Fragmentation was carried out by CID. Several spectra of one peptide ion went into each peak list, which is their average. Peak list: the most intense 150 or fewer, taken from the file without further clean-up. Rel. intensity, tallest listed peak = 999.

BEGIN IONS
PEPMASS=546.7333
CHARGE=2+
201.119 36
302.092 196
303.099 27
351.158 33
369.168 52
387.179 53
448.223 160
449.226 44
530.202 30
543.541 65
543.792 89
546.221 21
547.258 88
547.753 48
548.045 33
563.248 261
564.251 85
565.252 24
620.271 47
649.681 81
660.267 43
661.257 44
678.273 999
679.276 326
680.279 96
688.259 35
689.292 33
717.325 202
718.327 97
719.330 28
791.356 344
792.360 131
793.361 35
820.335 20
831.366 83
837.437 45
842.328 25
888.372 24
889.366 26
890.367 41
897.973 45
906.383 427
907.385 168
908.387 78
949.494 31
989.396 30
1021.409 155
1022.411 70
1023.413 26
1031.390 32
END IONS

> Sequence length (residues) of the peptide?
The peptide is 9 residues long.

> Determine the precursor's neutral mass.
1091.452 Da; that is (m/z − 1.00728) times 2.

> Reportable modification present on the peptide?
No.

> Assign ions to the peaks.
{"448.223": "y3", "563.248": "y4", "678.273": "y5", "791.356": "y6", "906.383": "y7", "1021.409": "y8", "302.092": "b3", "530.202": "b5", "660.267": "y5-H2O", "387.179": "y6-H2O++", "888.372": "y7-H2O", "303.099": "b3 iso1", "449.226": "y3 iso1", "564.251": "y4 iso1", "565.252": "y4 iso2", "679.276": "y5 iso1", "680.279": "y5 iso2", "792.360": "y6 iso1", "793.361": "y6 iso2", "889.366": "y7-H2O iso1", "907.385": "y7 iso1", "908.387": "y7 iso2", "1022.411": "y8 iso1", "1023.413": "y8 iso2"}

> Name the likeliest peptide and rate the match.
1. ADDIDDWSR [99%]

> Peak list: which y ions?
y3, y4, y5, y6, y7 and y8.